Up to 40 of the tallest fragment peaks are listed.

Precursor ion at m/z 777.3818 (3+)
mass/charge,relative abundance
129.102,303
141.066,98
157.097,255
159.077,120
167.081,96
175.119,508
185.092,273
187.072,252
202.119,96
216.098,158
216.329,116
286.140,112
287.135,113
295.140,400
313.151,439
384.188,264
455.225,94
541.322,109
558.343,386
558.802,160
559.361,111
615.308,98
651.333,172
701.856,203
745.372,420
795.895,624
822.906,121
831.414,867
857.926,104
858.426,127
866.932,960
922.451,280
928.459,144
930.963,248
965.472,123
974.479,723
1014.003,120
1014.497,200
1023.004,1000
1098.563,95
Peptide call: ADVPSQAATSTGEGLSANDNIRR (secure, 99%)
Modifications: none
Formula: C93H156N32O38
Theoretical neutral mass: 2329.1258 Da
Mass error: -1.0 ppm
Cleavages seen: 12 of 22
Specificity: one end was not made by the enzyme
Residues the ladder does not order: A1-D2, G12-D19, N20-R22
Peaks accounted for: 157.097 [PS-CO internal]; 159.077 [a2]; 167.081 [PS-H2O internal]; 175.119 [y1]; 185.092 [PS internal]; 187.072 [b2]; 216.098 [SQ internal]; 286.140 [b3]; 287.135 [SQA internal]; 295.140 [PSQ-H2O internal]; 313.151 [PSQ internal]; 384.188 [PSQA internal]; 455.225 [PSQAA internal]; 541.322 [y4-NH3]; 558.343 [y4]; 651.333 [y12++]; 701.856 [y13++]; 745.372 [y14++]; 795.895 [y15++]; 822.906 [y16-NH3++]; 831.414 [y16++]; 857.926 [y17-H2O++]; 858.426 [y17-NH3++]; 866.932 [y17++]; 922.451 [y18-NH3++]; 928.459 [y8-NH3]; 930.963 [y18++]; 965.472 [y19-H2O++]; 974.479 [y19++]; 1014.003 [y20-H2O++]; 1014.497 [y20-NH3++]; 1023.004 [y20++]; 1098.563 [y10-NH3]

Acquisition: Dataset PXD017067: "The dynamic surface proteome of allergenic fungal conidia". Sample details: organism: Alternaria alternata; material: resting conidia. Protease used: trypsin. Spectra from Q Exactive.